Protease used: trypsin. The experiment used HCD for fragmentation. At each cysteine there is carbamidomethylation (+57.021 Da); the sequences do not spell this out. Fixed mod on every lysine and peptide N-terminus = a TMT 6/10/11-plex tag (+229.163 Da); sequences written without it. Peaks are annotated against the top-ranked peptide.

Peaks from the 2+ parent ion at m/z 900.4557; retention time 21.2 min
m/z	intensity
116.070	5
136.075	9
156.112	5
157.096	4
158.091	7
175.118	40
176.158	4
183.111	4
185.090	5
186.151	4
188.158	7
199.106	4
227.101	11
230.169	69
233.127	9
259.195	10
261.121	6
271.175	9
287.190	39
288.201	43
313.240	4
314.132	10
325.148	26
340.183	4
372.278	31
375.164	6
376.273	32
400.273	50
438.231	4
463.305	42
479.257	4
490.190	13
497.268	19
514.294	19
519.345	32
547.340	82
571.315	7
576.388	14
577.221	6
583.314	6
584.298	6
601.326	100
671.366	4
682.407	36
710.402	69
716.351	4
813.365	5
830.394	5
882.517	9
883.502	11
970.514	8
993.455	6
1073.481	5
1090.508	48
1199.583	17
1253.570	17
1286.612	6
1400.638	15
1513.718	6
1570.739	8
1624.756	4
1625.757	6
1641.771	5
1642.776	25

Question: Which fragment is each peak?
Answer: 601.326 = y5 | 547.340 = b3 | 230.169 = whole tag | 710.402 = b4 | 400.273 = b2 | 1090.508 = y9 | 288.201 = y2 | 175.118 = y1 | 287.190 = b1 | 682.407 = a4 | 519.345 = a3 | 372.278 = a2 | 514.294 = y4 | 497.268 = y4-17 | 1253.570 = y10 | 1199.583 = b8 | 1400.638 = y11 | 490.190 = internal-PYND | 227.101 = internal-PE | 314.132 = internal-SPE | 259.195 = a1 | 271.175 = y2-17 | 233.127 = internal-YP-28 | 136.075 = immonium Y | 970.514 = b6 | 158.091 = y1-17 | 375.164 = internal-PYN | 577.221 = internal-PYNDS | 584.298 = y5-17 | 261.121 = internal-YP | 1513.718 = y12 | 993.455 = y8 | 583.314 = y5-18 | 1286.612 = b9 | 830.394 = y7 | 1073.481 = y9-17 | 185.090 = internal-SP | 813.365 = y7-17 | 199.106 = internal-PE-28 | 340.183 = internal-PEL | 716.351 = y6 | 157.096 = internal-SP-28

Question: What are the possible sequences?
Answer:
#1 GLFYPYNDSPELR	0.99

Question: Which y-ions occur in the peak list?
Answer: y1, y2, y4, y5, y6, y7, y8, y9, y10, y11 and y12.

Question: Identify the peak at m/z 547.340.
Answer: The signal at m/z 547.340 is annotated b3: the first 3 residues (GLF), charge 1+.